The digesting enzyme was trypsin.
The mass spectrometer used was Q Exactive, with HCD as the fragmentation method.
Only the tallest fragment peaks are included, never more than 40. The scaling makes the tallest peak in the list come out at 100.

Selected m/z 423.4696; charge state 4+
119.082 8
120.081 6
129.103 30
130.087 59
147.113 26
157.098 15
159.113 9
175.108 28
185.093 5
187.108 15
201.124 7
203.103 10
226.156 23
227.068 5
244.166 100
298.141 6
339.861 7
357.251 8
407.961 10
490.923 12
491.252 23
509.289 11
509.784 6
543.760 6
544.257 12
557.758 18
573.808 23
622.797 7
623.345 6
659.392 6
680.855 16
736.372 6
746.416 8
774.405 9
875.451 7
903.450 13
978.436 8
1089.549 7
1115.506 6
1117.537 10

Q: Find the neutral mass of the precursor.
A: 1689.849 Da. Working: subtract the proton mass 1.00728 from the m/z, then multiply by 4.

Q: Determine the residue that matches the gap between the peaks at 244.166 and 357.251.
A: The two peaks differ by 113.085; this matches leucine or isoleucine (L/I), residue mass 113.084.

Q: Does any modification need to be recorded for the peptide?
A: Negative.

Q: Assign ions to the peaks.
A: y1 = 147.113 | y2 = 244.166 | y3 = 357.251 | y8^2+ = 509.289 | y8^3+ = 339.861 | y9^2+ = 573.808 | y10^2+ = 623.345 | y11^2+ = 680.855 | b2 = 203.103 | y1-H2O = 129.103 | y1-NH3 = 130.087 | y2-H2O = 226.156 | y12-NH3^2+ = 736.372 | b2-H2O = 185.093 | a2 = 175.108 | imm(F) = 120.081

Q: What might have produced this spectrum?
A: TTQDVEFRGYHIPK (99%)

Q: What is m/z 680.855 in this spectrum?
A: m/z 680.855 is due to y11^2+, that is, the last 11 residues (DVEFRGYHIPK), charge 2+.

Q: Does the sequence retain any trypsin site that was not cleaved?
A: The enzyme failed to cut after R8, giving a count of 1.

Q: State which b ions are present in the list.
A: b2.